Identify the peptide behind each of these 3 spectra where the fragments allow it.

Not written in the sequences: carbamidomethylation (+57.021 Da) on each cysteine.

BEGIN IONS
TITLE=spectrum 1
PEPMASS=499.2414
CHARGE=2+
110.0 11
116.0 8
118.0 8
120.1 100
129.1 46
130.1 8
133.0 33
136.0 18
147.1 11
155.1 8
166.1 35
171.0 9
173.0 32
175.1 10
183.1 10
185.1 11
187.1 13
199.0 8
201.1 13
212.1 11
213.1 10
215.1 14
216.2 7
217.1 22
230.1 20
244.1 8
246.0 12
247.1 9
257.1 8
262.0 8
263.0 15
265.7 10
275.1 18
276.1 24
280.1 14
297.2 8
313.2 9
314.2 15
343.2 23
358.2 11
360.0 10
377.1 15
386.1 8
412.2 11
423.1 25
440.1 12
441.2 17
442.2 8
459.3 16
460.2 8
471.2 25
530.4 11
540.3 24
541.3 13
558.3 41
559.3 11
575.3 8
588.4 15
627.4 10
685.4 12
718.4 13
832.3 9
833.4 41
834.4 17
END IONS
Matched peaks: 166.1: y1, 280.1: y2, 440.1: y3, 230.1: b2, 358.2: b3, 459.3: b4, 558.3: b5, 718.4: b6, 832.3: b7, 262.0: y2-H2O, 423.1: y3-NH3, 212.1: b2-H2O, 441.2: b4-H2O, 540.3: b5-H2O, 120.1: F immonium, 559.3: b5 iso1
Interpretation: KTQTVCNF 0.99
Modified residues: only the fixed ones
Formula: C42H68N12O14S
Calculated monoisotopic mass: 996.4699 Da
Order not fixed by the main ion series: K1-T2

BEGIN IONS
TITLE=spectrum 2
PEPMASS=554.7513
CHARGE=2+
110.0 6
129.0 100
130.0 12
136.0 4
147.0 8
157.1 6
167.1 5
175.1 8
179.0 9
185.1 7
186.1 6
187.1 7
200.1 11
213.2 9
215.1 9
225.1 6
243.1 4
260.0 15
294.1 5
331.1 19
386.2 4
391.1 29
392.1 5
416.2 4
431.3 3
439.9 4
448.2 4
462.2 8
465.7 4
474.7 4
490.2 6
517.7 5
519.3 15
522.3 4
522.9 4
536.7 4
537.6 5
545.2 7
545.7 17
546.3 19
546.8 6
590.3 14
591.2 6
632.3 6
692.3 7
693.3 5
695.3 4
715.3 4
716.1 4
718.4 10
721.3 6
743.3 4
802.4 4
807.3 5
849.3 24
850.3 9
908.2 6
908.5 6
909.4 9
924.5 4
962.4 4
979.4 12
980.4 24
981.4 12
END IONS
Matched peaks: 179.0: y1, 294.1: y2, 391.1: y3, 721.3: y6, 849.3: y8, 980.4: y9, 260.0: b2, 718.4: b7, 962.4: y9-H2O, 243.1: b2-NH3, 519.3: y4 or b5, 590.3: y5 or b6, 545.7: p-H2O^2+, 392.1: y3 iso1, 850.3: y8 iso1, 981.4: y9 iso1
Interpretation: KMGAMAKPDC 0.99
Modified residues: only the fixed ones
Formula: C44H77N13O14S3
Calculated monoisotopic mass: 1107.4875 Da
Order not fixed by the main ion series: G3-A4, M5-K7

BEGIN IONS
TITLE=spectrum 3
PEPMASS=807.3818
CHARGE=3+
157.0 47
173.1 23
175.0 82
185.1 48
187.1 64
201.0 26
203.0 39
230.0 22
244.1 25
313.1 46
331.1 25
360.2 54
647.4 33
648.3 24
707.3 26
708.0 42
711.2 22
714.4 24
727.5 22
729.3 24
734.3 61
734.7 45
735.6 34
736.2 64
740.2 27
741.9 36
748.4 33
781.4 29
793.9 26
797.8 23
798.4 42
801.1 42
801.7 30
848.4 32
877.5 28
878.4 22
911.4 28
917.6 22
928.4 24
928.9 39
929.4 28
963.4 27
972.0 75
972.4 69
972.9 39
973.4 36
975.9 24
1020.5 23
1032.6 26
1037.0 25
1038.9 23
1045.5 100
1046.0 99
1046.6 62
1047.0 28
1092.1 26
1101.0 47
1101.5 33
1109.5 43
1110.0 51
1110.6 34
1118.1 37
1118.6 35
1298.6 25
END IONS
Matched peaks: 360.2: y3, 647.4: y6, 748.4: y7, 877.5: y8, 1020.5: y9, 798.4: y14^2+, 848.4: y15^2+, 928.4: y16^2+, 972.0: y17^2+, 1045.5: y18^2+, 1109.5: y19^2+, 740.2: y19^3+, 203.0: b2, 331.1: b3, 185.1: b2-H2O, 313.1: b3-H2O, 707.3: b6-H2O, 175.0: a2, 911.4: a8, 929.4: b16-NH3^2+ or b16-H2O^2+, 801.7: p-H2O^3+
Interpretation: TTQFSCTLGEKFE[+14.0157]ETTADGRK 0.80 / TTQFSCTLGEKFEE[+14.0157]TTADGRK 0.05 / other 0.15
These differ only in where the modification sits.

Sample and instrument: The specimen is from Homo sapiens. Pilot clinical proteomics study testing whether proteins measured in residual ThinPrep cervical cytology samples (notably MCM3 and EVPL) can discriminate women with no lesion (NILM), ASC-US and low-grade lesion or worse (≥LSIL). These runs are the label-free DDA shotgun analyses of individual patient ThinPrep samples, measured in monthly batches on two Orbitrap instruments; targeted PRM was used for quantification. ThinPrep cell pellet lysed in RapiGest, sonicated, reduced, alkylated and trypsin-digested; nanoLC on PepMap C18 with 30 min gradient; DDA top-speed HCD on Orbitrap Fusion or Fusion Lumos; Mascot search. The protein sample was treated with trypsin for digestion. Expect fragment mass errors of up to 0.5 m/z.